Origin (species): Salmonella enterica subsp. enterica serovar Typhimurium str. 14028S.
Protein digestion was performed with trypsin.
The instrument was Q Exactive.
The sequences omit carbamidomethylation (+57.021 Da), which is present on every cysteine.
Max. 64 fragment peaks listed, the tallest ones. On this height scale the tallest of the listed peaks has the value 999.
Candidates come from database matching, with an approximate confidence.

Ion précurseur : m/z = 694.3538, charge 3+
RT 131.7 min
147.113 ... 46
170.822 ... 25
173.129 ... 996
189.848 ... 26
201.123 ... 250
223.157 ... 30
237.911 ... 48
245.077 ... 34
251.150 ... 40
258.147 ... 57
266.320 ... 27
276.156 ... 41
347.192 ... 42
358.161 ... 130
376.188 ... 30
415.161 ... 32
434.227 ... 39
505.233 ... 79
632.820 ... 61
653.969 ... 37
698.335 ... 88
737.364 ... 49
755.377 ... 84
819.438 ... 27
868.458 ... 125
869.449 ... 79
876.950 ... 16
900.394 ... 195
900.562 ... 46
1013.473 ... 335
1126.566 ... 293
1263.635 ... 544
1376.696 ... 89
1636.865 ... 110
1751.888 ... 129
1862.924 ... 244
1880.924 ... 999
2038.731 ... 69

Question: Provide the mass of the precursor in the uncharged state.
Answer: 2080.040 Da, where the mass equals 3 times (m/z − 1.00728).

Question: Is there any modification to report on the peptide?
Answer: None.

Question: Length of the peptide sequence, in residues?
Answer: 18 residues.

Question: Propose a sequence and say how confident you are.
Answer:
1. TVEDLFIHLLSDTYSAEK (99%)

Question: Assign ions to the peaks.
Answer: y1 +K 147.113 | y2 +E 276.156 | y3 +A 347.192 | y4 +S 434.227 | y6 +TY 698.335 | y8 +SD 900.394 | y9 +L 1013.473 | y10 +L 1126.566 | y11 +H 1263.635 | y12 +I 1376.696 | y14 +LF 1636.865 | y15 +D 1751.888 | y16 +E 1880.924 | b2 +TV 201.123 | y2-H2O 258.147 | y16-H2O 1862.924 | a2 173.129 | internal-IH-CO 223.157 | internal-ED 245.077 | internal-IH 251.150 | internal-EDL 358.161 | internal-DLF 376.188 | internal-EDLF 505.233

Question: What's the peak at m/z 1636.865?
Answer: That's y14 at m/z 1636.865, in other words the last 14 residues (LFIHLLSDTYSAEK), charge 1+.

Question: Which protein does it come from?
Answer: Cytoplasmic protein (yciF, A0A0F6B221, Salmonella typhimurium), residues 5 to 22 (not unique: other genes encoding it, 11).

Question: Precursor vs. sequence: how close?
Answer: The m/z should be 694.3528 in theory, so the error is +1.5 ppm.

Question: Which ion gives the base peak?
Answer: That's y16 at m/z 1880.924, in other words the last 16 residues (EDLFIHLLSDTYSAEK), charge 1+.